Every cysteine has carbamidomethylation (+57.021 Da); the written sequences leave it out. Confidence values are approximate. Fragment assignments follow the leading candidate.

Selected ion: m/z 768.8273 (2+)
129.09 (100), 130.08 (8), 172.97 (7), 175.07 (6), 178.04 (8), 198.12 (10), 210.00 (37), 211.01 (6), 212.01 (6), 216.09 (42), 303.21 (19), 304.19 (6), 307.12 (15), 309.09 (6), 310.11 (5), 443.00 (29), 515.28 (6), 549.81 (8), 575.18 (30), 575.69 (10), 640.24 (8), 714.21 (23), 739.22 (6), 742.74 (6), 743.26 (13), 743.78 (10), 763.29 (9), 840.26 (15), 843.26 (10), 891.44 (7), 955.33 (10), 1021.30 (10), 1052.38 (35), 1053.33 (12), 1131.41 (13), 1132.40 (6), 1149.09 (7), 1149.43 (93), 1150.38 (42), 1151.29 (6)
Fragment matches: 307.12 y2 +CK, 739.22 y6, 840.26 y7 +T, 955.33 y8 +D, 1052.38 y9 +P, 1149.43 y10 +P, 575.18 y10 2+, 172.97 b1 +(+43.01)-E, 129.09 y1-H2O, 1131.41 y10-H2O, 1053.33 y9 13C, 1150.38 y10 13C
ID: (+43.01)-ESKPPDTSTDECK
Chance of being right: 80%

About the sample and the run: Digestion enzyme: trypsin. Fragmentation = HCD. MS2 resolution: low (0.5 m/z tolerance).